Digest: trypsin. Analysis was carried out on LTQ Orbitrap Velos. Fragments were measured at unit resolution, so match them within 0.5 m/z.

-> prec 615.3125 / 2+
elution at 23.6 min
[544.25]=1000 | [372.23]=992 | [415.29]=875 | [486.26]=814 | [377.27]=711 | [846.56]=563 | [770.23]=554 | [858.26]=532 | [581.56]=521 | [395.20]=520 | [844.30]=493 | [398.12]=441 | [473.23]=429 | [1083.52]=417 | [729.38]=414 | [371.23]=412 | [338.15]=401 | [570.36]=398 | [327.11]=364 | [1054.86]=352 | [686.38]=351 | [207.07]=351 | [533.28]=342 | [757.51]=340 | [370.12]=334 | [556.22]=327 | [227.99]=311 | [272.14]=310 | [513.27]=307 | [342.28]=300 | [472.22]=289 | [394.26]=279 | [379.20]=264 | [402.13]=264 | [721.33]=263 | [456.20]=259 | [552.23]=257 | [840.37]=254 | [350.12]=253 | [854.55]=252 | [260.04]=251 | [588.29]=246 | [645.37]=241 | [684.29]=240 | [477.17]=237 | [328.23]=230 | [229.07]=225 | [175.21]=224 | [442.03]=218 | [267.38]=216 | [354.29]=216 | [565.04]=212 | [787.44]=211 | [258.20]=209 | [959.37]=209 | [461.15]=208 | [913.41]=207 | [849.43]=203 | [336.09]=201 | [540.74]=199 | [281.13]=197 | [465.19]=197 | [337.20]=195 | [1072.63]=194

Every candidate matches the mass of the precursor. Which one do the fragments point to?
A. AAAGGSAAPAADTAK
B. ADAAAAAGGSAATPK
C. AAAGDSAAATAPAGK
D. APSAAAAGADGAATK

C (AAAGDSAAATAPAGK).

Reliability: high
Marked peaks: 544.25 [b7 or y6] | 372.23 [y4] | 858.26 [b11] | 844.30 [y10] | 473.23 [b6] | 1083.52 [b14] | 686.38 [y8] | 757.51 [y9] | 379.20 [y9 2+] | 456.20 [b6-NH3] | 840.37 [b11-H2O] | 354.29 [y4-H2O] | 787.44 [b10] | 258.20 [y3-NH3] | 959.37 [y11]